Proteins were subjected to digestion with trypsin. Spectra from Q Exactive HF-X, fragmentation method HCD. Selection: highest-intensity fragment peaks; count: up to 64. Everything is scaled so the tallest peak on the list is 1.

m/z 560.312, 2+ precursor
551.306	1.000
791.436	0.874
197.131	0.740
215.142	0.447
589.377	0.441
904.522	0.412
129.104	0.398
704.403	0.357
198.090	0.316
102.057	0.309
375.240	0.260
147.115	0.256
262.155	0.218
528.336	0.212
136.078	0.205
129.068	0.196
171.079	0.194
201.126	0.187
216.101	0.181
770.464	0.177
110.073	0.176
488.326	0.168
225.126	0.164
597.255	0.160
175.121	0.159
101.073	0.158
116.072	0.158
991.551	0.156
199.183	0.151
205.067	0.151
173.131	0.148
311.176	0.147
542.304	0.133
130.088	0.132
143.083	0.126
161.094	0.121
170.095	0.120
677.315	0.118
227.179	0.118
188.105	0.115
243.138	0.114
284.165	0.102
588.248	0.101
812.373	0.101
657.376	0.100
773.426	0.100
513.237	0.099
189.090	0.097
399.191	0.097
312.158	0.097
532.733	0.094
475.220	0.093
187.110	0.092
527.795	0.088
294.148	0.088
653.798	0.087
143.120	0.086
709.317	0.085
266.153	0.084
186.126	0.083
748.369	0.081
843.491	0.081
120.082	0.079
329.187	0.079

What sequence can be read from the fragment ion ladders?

Precursor m/z 560.312, charge 2+, neutral mass 1118.609 Da.

In the y series, reading runs from the C-terminus and begins at water plus a proton (19.018):
y1 175.121: +156.103 = R
y2 262.155: +87.034 = S
y3 375.240: +113.085 = L/I
y4 488.326: +113.086 = L/I
y5 589.377: +101.051 = T
y6 704.403: +115.026 = D
y7 791.436: +87.033 = S
y8 904.522: +113.086 = L/I
y9 991.551: +87.029 = S
Remainder from the last y ion to MH+: 128.07 = Q

Reading the b ions from the N-terminus, with a proton (1.007) as the start:
b2 216.101: +215.094 = a gap consistent with N + T, or Q + S
b3 329.187: +113.086 = L/I

Answer: the peptide is QSISDTIISR, with calculated mass 1118.593 Da. Note that the steps do not separate L from I.

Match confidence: secure
Annotated peaks: 551.31 = precursor-H2O(2+), 791.44 = y7, 197.13 = internal-TI-H2O, 215.14 = internal-TI, 589.38 = y5, 904.52 = y8, 704.40 = y6, 198.09 = b2-H2O, 375.24 = y3, 262.16 = y2, 201.13 = internal-SI, 216.10 = b2, 488.33 = y4, 175.12 = y1, 101.07 = a1, 991.55 = y9, 199.18 = internal-II-CO, 173.13 = internal-SI-CO, 311.18 = b3-H2O, 227.18 = internal-II, 188.11 = a2, 773.43 = y7-H2O, 513.24 = b5-H2O, 399.19 = b4-NH3, 312.16 = b3-NH3, 329.19 = b3